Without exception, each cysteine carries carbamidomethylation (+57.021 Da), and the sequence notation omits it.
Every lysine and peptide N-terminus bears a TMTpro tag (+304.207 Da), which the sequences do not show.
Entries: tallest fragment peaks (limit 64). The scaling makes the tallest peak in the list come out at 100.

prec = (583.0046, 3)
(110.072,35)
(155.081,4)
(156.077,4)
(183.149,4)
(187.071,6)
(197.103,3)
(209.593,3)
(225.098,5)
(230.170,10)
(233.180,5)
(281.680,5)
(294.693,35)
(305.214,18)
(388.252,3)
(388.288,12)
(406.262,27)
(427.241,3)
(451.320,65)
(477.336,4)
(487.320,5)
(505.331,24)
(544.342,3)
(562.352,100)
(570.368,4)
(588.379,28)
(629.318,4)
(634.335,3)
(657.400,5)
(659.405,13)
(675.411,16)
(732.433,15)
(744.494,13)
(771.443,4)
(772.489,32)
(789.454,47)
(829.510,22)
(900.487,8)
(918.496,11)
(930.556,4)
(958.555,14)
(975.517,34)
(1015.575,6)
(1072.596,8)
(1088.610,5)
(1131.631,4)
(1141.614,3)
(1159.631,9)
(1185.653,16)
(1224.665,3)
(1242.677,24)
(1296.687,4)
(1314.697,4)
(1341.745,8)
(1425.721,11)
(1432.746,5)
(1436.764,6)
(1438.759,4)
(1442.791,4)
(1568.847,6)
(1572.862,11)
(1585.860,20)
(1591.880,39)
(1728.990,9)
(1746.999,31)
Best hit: TVGPLGEGGSHK
Chance of being right: 0.99
Not ruled out: -
Formula: C64[13C]14H129N17[15N]4O23
Protein match: Filamin-C (FLNC, A0A9F5IMK9)
Location: 2308-2319
Observed mass: 1745.992 Da
Termini: one end was not made by the enzyme
Peak identities:
immonium H 110.072
GP internal 155.081
GE internal 187.071
SH-CO internal 197.103
SH internal 225.098
y2++ 294.693
tag ion 305.214
b1+ 406.262
y1+ 451.320
a2+ 477.336
b2-H2O+ 487.320
b2+ 505.331
b3-H2O+ 544.342
b3+ 562.352
y2-H2O+ 570.368
y2+ 588.379
y3-H2O+ 657.400
b4+ 659.405
y3+ 675.411
y4+ 732.433
a5+ 744.494
y5-H2O+ 771.443
b5+ 772.489
y5+ 789.454
b6+ 829.510
y6-H2O+ 900.487
y6+ 918.496
a7+ 930.556
b7+ 958.555
y7+ 975.517
b8+ 1015.575
b9+ 1072.596
y8+ 1088.610
a10+ 1131.631
b10-H2O+ 1141.614
b10+ 1159.631
y9+ 1185.653
y10-H2O+ 1224.665
y10+ 1242.677
b11+ 1296.687
y11+ 1341.745
p+ 1746.999

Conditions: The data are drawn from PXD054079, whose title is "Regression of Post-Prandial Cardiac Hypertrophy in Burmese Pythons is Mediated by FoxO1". Sample species: Python bivittatus. Experimental condition: material: heart ventricle tissue; mixed: pooled feeding timepoints (TMT multiplex). The enzyme used for digestion was trypsin. Instrument = Q Exactive HF-X. Charge deconvolution was applied to those fragments whose charge was readable.